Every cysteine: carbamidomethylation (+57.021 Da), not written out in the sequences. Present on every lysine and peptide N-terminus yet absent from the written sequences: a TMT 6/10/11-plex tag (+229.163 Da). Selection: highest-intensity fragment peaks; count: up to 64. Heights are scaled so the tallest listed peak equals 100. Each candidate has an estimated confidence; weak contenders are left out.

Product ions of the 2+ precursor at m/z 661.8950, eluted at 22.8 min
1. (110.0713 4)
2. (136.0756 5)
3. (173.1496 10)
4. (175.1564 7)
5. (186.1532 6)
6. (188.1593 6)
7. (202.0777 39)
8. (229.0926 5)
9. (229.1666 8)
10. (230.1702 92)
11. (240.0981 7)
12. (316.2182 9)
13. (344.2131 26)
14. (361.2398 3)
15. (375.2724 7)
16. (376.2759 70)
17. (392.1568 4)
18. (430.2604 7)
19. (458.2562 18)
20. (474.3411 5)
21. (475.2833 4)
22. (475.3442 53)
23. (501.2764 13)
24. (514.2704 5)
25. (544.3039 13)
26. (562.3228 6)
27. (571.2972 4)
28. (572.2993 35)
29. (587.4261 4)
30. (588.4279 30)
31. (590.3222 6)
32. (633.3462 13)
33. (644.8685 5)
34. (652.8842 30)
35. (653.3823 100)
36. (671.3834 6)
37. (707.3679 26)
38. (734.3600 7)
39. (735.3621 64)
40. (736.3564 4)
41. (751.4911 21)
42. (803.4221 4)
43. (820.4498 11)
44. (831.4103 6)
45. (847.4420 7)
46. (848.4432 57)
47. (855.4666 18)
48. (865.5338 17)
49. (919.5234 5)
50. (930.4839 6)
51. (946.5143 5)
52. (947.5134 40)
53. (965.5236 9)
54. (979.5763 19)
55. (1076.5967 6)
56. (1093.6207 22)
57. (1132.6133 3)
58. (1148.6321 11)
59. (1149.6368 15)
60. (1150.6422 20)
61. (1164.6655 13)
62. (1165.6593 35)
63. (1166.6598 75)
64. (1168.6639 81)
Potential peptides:
#1 NNNYIVK (0.99)
Mods: only the fixed ones
Formula: C54[13C]8H101N13[15N]2O16
Theoretical neutral mass: 1321.7760 Da
Bonds covered: 6 of 6
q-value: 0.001
Source protein: Polyisoprenoid-binding protein (EU348_06245, A0A411DKB9)
Position in protein: 113-119
Observed mass: 1321.775 Da
Peak labels:
1. (110.0713 4) <none>
2. (136.0756 5) <Imm-Y>
3. (173.1496 10) <none>
4. (175.1564 7) <none>
5. (186.1532 6) <none>
6. (188.1593 6) <none>
7. (202.0777 39) <none>
8. (229.0926 5) <internal NN>
9. (229.1666 8) <none>
10. (230.1702 92) <intact tag>
11. (240.0981 7) <none>
12. (316.2182 9) <a1>
13. (344.2131 26) <b1>
14. (361.2398 3) <none>
15. (375.2724 7) <none>
16. (376.2759 70) <y1>
17. (392.1568 4) <internal NNY>
18. (430.2604 7) <a2>
19. (458.2562 18) <b2>
20. (474.3411 5) <none>
21. (475.2833 4) <none>
22. (475.3442 53) <y2>
23. (501.2764 13) <none>
24. (514.2704 5) <none>
25. (544.3039 13) <a3>
26. (562.3228 6) <none>
27. (571.2972 4) <none>
28. (572.2993 35) <b3>
29. (587.4261 4) <none>
30. (588.4279 30) <y3>
31. (590.3222 6) <none>
32. (633.3462 13) <none>
33. (644.8685 5) <none>
34. (652.8842 30) <precursor-H2O++>
35. (653.3823 100) <precursor-NH3++>
36. (671.3834 6) <none>
37. (707.3679 26) <a4>
38. (734.3600 7) <none>
39. (735.3621 64) <b4>
40. (736.3564 4) <none>
41. (751.4911 21) <y4>
42. (803.4221 4) <none>
43. (820.4498 11) <a5>
44. (831.4103 6) <none>
45. (847.4420 7) <none>
46. (848.4432 57) <b5>
47. (855.4666 18) <none>
48. (865.5338 17) <y5>
49. (919.5234 5) <a6>
50. (930.4839 6) <b6-NH3>
51. (946.5143 5) <none>
52. (947.5134 40) <b6>
53. (965.5236 9) <none>
54. (979.5763 19) <y6>
55. (1076.5967 6) <none>
56. (1093.6207 22) <none>
57. (1132.6133 3) <none>
58. (1148.6321 11) <none>
59. (1149.6368 15) <none>
60. (1150.6422 20) <none>
61. (1164.6655 13) <none>
62. (1165.6593 35) <none>
63. (1166.6598 75) <none>
64. (1168.6639 81) <none>

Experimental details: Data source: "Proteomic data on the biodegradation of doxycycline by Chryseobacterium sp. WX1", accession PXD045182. Taxonomy: Chryseobacterium sp. P567. Recorded for this sample: strain: WX1; material: cells; time: 24 h; medium: doxycycline degradation medium. The protease here was trypsin. Measured on Orbitrap Exploris 480 (HCD).